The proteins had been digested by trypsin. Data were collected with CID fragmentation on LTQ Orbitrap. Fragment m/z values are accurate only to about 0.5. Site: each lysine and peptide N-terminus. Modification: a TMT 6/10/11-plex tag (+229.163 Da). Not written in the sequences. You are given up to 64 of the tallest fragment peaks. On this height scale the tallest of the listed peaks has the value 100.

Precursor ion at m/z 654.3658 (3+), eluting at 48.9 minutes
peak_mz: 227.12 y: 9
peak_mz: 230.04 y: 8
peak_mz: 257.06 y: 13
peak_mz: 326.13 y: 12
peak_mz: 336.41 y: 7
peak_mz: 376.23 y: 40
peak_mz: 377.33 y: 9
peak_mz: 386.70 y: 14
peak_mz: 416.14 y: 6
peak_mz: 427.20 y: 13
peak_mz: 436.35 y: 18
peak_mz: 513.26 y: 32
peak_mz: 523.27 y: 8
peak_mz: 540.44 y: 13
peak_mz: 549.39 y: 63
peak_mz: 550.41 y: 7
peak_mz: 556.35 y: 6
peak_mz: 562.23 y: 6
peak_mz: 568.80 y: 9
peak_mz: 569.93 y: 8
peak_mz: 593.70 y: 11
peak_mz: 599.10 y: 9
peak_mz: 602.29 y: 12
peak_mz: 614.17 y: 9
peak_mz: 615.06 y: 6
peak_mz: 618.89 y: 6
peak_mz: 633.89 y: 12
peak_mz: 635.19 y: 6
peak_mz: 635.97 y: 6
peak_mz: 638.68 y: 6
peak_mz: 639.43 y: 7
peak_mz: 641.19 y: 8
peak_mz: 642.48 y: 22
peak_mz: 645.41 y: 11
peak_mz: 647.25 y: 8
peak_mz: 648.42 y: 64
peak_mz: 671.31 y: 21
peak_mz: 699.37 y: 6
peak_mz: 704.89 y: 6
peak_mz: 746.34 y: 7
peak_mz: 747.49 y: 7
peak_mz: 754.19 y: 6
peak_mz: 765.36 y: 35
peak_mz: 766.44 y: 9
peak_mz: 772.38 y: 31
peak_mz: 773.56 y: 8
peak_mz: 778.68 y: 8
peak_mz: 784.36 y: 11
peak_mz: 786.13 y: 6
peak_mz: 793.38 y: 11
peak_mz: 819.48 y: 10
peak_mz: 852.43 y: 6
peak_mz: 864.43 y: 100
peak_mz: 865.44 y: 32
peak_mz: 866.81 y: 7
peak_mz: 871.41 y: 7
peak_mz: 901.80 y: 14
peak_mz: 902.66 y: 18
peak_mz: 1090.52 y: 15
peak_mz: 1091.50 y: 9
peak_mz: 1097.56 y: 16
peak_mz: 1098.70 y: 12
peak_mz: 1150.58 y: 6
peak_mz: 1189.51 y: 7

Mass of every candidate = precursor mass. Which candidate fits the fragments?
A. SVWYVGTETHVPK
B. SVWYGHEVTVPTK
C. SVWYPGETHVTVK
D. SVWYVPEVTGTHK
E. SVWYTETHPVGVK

D fits best.

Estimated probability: 0.99
Ions assigned:
376.23 y1
513.26 y2
257.06 y2 2+
671.31 y4
772.38 y5
386.70 y5 2+
871.41 y6
436.35 y6 2+
1097.56 y8
549.39 y8 2+
599.10 y9 2+
416.14 b2
602.29 b3
765.36 b4
864.43 b5
1090.52 b7
1189.51 b8
793.38 b12 2+
427.20 y6-H2O 2+
540.44 y8-H2O 2+
784.36 b12-H2O 2+
648.42 parent-H2O 3+
377.33 y1 M+1
766.44 b4 M+1
865.44 b5 M+1
1091.50 b7 M+1
1098.70 y8 M+1